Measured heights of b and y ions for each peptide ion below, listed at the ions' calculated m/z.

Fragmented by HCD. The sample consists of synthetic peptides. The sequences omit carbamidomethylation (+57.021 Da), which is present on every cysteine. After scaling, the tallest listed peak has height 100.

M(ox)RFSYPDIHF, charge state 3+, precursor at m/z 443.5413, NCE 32
166.086 (12) <y1+>
269.626 (4) <b4++>
303.145 (75) <y2+>
304.144 (23) <b2+>
314.658 (35) <y5++>
416.229 (26) <y3+>
451.212 (15) <b3+>
531.256 (23) <y4+>
538.244 (100) <b4+>
591.291 (1) <y9++>
628.309 (51) <y5+>
701.308 (19) <b5+>
791.372 (1) <y6+>

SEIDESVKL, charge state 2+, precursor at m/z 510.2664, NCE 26
132.102 (7) <y1+>
217.082 (74) <b2+>
260.197 (21) <y2+>
330.166 (6) <b3+>
402.229 (7) <y7++>
445.193 (3) <b4+>
446.297 (10) <y4+>
575.340 (14) <y5+>
661.268 (2) <b6+>
690.367 (57) <y6+>
803.451 (100) <y7+>
932.494 (5) <y8+>

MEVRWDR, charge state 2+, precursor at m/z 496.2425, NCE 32
175.119 (55) <y1+>
261.090 (20) <b2+>
290.146 (3) <y2+>
316.667 (2) <y4++>
360.159 (2) <b3+>
366.201 (100) <y5++>
430.722 (3) <y6++>
476.225 (13) <y3+>
516.260 (7) <b4+>
632.326 (1) <y4+>
702.339 (1) <b5+>
731.395 (1) <y5+>
817.366 (41) <b6+>